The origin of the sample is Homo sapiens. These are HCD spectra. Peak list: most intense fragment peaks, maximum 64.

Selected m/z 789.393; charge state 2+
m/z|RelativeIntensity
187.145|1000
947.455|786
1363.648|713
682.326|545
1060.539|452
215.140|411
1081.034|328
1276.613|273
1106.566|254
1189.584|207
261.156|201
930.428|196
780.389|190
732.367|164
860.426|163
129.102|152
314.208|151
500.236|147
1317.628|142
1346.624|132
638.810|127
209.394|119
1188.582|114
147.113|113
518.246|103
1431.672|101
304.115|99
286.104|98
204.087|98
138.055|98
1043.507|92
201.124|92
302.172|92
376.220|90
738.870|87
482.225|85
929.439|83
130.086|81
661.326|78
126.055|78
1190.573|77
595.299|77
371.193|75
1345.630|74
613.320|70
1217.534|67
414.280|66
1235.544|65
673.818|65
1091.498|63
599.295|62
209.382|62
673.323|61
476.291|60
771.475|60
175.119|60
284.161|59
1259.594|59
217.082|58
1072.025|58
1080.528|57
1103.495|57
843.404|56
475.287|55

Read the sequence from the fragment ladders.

Converting the precursor at m/z 789.393 (2+) to neutral mass gives 1576.771 Da.

y ladder, read from the C-terminal end, beginning with water plus a proton (19.018):
y1 147.113: +128.095 = K
y2 261.156: +114.043 = N
y? 661.326: +400.170 = a stretch that the mass alone does not identify
y? 732.367: +71.041 = A
y? 860.426: +128.059 = Q
y? 947.455: +87.029 = S
y? 1060.539: +113.084 = L/I
y? 1189.584: +129.045 = E
y? 1276.613: +87.029 = S
y? 1363.648: +87.035 = S
Last y -> MH+ (whole peptide): 214.13 = a gap that fits L/I + T (order open)

The b series is read from the N-terminus and starts from a proton (1.007):
b2 215.140: +214.133 = a gap that fits L/I + T (order open)
b3 302.172: +87.032 = S
b5 518.246: +216.074 = a gap that fits D + T, or E + S (order open)
b? 1188.582: +670.336 = a stretch that the mass alone does not identify
b? 1317.628: +129.046 = E
b? 1431.672: +114.044 = N
MH+ minus water minus the last b ion: 128.10 = K

b 1188.582 plus y 661.326 differs from the neutral mass plus two protons by 271.12 = a gap that fits D + R (order open)

Combined: <214.133>SSELSQA<271.12>ENK. These steps give only the mass of each gap. Leu and Ile weigh the same, so both are written L.

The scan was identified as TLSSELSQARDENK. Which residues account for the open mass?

TL accounts for the 214.133 gap (calc. 214.132).
RD accounts for the 271.12 gap (calc. 271.128).
Whole peptide: calculated 1576.769 Da, measured 1576.771.

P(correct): 99%
Matched peaks: a2 = 187.145, y8 = 947.455, y12 = 1363.648, y12 2+ = 682.326, y9 = 1060.539, b2 = 215.140, y11 = 1276.613, y10 = 1189.584, y2 = 261.156, y8-NH3 = 930.428, precursor-H2O 2+ = 780.389, y6 = 732.367, y7 = 860.426, y1-H2O = 129.102, b5-H2O = 500.236, b12 = 1317.628, y12-NH3 = 1346.624, y11 2+ = 638.810, b11 = 1188.582, y1 = 147.113, b5 = 518.246, b13 = 1431.672, int(SSE) = 304.115, int(SSE-H2O) = 286.104, y9-NH3 = 1043.507, int(LS) = 201.124, b3 = 302.172, y13 2+ = 738.870, y8-H2O = 929.439, y1-NH3 = 130.086, y5 = 661.326, y10 2+ = 595.299, b4-H2O = 371.193, y12-H2O = 1345.630, b6-H2O = 613.320, y12-NH3 2+ = 673.818, y12-H2O 2+ = 673.323, b3-H2O = 284.161, y11-NH3 = 1259.594, int(SE) = 217.082, y7-NH3 = 843.404